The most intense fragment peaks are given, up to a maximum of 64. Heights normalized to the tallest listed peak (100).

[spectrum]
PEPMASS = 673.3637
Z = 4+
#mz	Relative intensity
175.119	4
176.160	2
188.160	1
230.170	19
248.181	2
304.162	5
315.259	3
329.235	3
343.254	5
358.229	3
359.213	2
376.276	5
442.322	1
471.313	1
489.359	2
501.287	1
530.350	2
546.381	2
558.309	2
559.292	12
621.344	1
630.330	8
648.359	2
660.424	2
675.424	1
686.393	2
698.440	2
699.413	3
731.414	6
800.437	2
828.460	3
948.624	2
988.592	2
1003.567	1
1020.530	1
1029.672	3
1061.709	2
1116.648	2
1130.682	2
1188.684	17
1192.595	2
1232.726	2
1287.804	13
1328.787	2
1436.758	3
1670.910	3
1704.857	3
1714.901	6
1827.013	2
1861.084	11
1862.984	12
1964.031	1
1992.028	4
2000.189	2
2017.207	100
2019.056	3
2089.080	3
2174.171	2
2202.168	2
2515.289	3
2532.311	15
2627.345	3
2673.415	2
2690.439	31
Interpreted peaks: y1 at 175.119 | tag ion at 230.170 | b1 at 329.235 | b7 2+ at 559.292 | b3 at 621.344 | y6 at 699.413 | y7 at 828.460 | b6 at 1020.530 | y12 at 1670.910 | y13 at 1827.013 | b11 at 1862.984 | a12 at 1964.031 | b12 at 1992.028 | b13 at 2089.080 | a14 at 2174.171 | b14 at 2202.168 | parent at 2690.439
Candidate sequences:
1) [TMT6plex]-VYEQDRPLK[TMT6plex]C[Carbamidomethyl]DEPILSNR (90%)
Formula: C111[13C]8H194N30[15N]2O36S
Mass error: -0.2 ppm
Cleavages seen: 10 of 17
Source protein: Phosphatidylethanolamine-binding protein 1 (PEBP1, P30086)
Position in protein: 124-141
Organism: Homo sapiens
Neutral mass: 2689.426 Da
Cleavage: one end was not made by the enzyme

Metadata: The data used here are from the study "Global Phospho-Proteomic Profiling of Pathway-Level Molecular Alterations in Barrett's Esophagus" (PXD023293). Organism of origin: Homo sapiens. Conditions of this sample: material: esophageal biopsy; multiplexed: Barrett's esophagus, paired adjacent normal and non-Barrett's control biopsies. Proteins were subjected to digestion with trypsin. Data were collected on Q Exactive HF-X. Processing: isotope clusters collapsed and converted to charge 1; other peaks left as measured.